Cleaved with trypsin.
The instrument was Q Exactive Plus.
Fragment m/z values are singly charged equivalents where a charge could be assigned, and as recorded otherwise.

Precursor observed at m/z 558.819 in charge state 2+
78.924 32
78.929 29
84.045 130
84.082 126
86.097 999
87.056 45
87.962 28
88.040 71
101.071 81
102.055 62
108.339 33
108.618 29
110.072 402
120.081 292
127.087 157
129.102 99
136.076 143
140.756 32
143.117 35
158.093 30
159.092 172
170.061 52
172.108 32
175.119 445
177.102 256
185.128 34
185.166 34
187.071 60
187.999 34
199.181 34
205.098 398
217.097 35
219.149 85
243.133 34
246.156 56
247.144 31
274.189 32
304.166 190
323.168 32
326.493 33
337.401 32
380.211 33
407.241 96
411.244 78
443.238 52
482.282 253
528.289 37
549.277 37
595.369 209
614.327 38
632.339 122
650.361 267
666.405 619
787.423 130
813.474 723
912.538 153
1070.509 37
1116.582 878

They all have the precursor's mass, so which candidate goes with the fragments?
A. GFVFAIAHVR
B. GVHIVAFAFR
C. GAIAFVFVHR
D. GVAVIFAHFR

Final answer: A, GFVFAIAHVR.

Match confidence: almost certain
Fragment assignments: 86.097 L/I immonium, 110.072 H immonium, 120.081 F immonium, 158.093 y1-NH3, 175.119 y1, 177.102 a2, 185.128 AI internal, 205.098 b2, 219.149 FV-CO internal, 247.144 FV internal, 274.189 y2, 304.166 b3, 407.241 y7^2, 411.244 y3, 482.282 y4, 595.369 y5, 666.405 y6, 813.474 y7, 912.538 y8